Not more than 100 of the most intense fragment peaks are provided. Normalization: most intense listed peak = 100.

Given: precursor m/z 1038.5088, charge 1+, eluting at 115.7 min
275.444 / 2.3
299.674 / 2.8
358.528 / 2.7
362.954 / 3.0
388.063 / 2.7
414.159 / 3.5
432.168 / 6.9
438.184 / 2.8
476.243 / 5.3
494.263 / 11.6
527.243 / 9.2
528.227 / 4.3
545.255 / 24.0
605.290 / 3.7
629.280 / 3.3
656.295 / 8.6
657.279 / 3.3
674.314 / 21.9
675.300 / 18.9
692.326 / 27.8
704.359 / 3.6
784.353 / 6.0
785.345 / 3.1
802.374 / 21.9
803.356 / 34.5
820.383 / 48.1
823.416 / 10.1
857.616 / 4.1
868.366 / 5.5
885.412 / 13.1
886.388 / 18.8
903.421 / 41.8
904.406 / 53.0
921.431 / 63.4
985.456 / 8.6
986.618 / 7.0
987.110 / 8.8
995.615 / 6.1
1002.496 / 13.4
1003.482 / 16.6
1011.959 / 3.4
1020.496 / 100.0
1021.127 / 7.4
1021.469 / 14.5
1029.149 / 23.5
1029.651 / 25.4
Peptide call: NTTDIFQTV (prob. 99%)
PTMs: none | Elemental formula: C45H71N11O17 | Theoretical neutral mass: 1037.5029 Da | Precursor error: -1.4 ppm | Share of listed intensity explained: 72% | Backbone bonds with an ion: 6 of 8 | Protein match: Transgelin-2 (TAGLN2, P37802) | Protein positions: 106-114 | Species: Homo sapiens | Residues whose order the peaks leave open: N1-T2, T3-D4
Matched peaks:
b4-H2O: 414.159
b4: 432.168
y4-H2O: 476.243
y4: 494.263
b5-H2O: 527.243
b5-NH3: 528.227
b5: 545.255
b6-H2O: 674.314
b6-NH3: 675.300
b6: 692.326
y6-H2O: 704.359
b7-H2O: 802.374
b7-NH3: 803.356
b7: 820.383
y7: 823.416
b8-H2O: 903.421
b8-NH3: 904.406
b8: 921.431
prec-H2O: 1020.496
prec-NH3: 1021.469

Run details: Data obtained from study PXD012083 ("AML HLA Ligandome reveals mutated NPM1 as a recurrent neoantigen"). Material from Homo sapiens was analysed. Sample conditions: material: peripheral blood mononuclear cells; clinical group: acute myeloid leukemia; extract: HLA-bound peptides (immunoprecipitation). Prep note: protease digestion skipped. Tandem mass spectra were obtained by CID.